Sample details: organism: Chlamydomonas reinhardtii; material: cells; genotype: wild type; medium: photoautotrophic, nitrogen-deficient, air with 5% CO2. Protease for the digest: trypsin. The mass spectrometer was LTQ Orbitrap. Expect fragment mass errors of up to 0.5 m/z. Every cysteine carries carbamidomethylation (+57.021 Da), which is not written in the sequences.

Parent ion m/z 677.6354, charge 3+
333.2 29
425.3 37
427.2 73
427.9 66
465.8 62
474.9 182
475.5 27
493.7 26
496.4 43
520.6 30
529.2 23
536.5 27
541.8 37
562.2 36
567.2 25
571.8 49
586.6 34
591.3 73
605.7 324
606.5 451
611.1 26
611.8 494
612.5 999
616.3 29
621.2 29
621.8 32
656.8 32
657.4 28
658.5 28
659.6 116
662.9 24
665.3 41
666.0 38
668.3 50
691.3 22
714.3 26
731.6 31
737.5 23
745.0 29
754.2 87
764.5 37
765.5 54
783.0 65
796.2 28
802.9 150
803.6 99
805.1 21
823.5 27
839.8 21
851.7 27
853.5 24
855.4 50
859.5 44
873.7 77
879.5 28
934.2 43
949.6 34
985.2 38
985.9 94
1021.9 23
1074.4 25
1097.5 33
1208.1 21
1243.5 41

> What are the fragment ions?
333.2 y(3) +SVK, 606.5 y(6) +SSV, 764.5 y(8) +GT, 474.9 y(10)++ +PS, 1243.5 y(13) +AGS[Phospho], 802.9 y(16)++ +PS[Phospho]P, 427.2 b(5), 691.3 b(7) +PS[Phospho], 859.5 b(9) +PA, 541.8 b(12)-H3PO4++, 754.2 y(15)++ or y(16)-H3PO4++

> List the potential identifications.
RGGGVPS[Phospho]PAGS[Phospho]PSGTSSVSVK - 0.95

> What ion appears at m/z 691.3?
Ion: b(7). m/z: 691.3. Corresponds to the first 7 residues (RGGGVPS), charge 1+.

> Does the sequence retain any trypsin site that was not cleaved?
1 altogether: after R1.